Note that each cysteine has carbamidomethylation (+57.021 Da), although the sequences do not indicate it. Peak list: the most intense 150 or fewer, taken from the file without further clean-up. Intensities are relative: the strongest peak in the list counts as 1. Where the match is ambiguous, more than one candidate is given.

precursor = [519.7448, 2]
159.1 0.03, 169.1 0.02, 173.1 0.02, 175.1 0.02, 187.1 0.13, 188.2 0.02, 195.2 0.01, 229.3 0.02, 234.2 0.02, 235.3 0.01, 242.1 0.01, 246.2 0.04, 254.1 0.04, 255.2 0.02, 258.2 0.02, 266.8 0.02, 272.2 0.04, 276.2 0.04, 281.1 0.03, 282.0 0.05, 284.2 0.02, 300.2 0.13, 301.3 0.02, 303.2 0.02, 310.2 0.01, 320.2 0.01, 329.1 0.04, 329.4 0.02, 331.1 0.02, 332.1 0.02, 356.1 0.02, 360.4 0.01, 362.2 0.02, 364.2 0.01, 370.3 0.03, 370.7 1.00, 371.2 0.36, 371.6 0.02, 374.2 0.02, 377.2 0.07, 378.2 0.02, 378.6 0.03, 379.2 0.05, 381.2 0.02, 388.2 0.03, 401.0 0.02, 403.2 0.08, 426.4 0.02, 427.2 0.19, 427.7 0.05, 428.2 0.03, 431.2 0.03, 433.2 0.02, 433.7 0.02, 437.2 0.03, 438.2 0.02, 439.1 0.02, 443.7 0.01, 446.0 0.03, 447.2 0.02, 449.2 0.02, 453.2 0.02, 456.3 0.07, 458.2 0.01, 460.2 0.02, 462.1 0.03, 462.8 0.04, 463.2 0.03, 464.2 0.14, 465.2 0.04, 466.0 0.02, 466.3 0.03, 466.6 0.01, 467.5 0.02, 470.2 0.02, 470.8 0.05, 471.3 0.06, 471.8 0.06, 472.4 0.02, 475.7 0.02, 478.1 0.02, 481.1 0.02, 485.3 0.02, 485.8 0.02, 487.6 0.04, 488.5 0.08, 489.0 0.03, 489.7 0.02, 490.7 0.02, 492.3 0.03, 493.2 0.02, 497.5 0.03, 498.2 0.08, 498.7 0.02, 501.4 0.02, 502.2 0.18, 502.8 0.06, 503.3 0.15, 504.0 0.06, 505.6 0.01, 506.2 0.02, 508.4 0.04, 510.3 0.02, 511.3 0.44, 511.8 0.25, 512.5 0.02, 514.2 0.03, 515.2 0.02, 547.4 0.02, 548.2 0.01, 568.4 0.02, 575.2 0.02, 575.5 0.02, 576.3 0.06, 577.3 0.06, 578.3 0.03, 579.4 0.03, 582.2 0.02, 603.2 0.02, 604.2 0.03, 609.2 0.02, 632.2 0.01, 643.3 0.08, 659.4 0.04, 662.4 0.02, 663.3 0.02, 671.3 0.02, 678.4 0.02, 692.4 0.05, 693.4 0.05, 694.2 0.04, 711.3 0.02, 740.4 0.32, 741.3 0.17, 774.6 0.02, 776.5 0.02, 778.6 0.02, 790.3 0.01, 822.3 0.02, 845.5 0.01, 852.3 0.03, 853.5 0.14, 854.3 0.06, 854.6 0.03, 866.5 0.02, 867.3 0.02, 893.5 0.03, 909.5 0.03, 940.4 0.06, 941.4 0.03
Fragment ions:
- y4, 464.2
- b2, 187.1
- y3, 377.2
- y5, 577.3
- y6, 692.4
- y2, 276.2
- b3-H2O, 329.1
- y4+i, 465.2
- y7, 852.3
- y5+i, 578.3
- b4, 462.1
- a2, 159.1
- b2-H2O, 169.1
- b5, 575.2
- y3+i, 378.2
Match: VSCDLSTTR, 90%
Modified residues: only the fixed ones; Chemical formula: C40H71N13O17S; Error: -5.9 ppm; Matched intensity: 10%; Backbone bonds with an ion: 6 of 8; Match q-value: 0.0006; Protein match: Uncharacterized protein (AB1Y20_006028, A0AB34J3F0); Observed mass: 1037.475 Da

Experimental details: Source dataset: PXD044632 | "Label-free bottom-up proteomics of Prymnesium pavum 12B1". This sample is of Prymnesium parvum origin. Conditions of this sample: strain: 12B1; material: lyophilized cell pellet; extract: tryptic peptides (urea/SDS lysate). Enzymatic digestion was performed using trypsin. These are CID spectra acquired on Orbitrap Fusion. MS2 resolution: low (0.5 m/z tolerance).